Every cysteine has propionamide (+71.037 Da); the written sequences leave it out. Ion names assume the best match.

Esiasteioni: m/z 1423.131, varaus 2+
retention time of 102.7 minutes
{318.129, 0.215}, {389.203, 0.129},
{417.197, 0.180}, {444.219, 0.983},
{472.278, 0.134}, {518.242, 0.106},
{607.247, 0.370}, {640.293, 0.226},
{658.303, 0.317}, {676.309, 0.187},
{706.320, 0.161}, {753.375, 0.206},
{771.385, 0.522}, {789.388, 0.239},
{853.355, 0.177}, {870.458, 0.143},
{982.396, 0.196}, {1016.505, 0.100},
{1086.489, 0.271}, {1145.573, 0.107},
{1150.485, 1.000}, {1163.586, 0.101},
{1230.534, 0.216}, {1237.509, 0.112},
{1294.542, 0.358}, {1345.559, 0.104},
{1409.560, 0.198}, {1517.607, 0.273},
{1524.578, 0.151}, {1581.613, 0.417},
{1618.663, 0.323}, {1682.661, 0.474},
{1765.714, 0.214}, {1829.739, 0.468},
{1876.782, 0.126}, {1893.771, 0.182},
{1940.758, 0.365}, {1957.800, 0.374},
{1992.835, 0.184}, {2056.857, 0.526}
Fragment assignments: 318.129 -> b3+ | 389.203 -> a4+ | 417.197 -> b4+ | 444.219 -> y4+ | 518.242 -> b5+ | 607.247 -> y5+ | 658.303 -> b7-H2O+ | 676.309 -> b7+ | 706.320 -> y6+ | 771.385 -> b8-H2O+ | 789.388 -> b8+ | 853.355 -> y7+ | 870.458 -> b9-H2O+ | 982.396 -> y8+ | 1086.489 -> y10-CH4SO+ | 1145.573 -> b11-H2O+ | 1150.485 -> y10+ | 1163.586 -> b11+ | 1230.534 -> y12-CH4SO+ | 1237.509 -> y11+ | 1294.542 -> y12+ | 1345.559 -> y13-CH4SO+ | 1409.560 -> y13+ | 1517.607 -> y15-CH4SO+ | 1524.578 -> y14+ | 1581.613 -> y15+ | 1618.663 -> y16-CH4SO+ | 1682.661 -> y16+ | 1829.739 -> y17+ | 1940.758 -> y18-NH3+ | 1957.800 -> y18+ | 2056.857 -> y19+
Plausible peptides:
1. TTDVTGTIVQFTGDDGSPAEM(+15.99)VM(+31.99)PGDR | strong
PTMs: oxidation on M21 and dioxidation on M23
Formula: C116H185N31O48S2
Explained intensity: 88%
Measured neutral mass: 2844.247 Da

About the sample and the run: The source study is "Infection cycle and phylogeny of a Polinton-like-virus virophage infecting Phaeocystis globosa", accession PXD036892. The sample: method: Q Exactive HF. Protease used: trypsin. The experiment used HCD for fragmentation.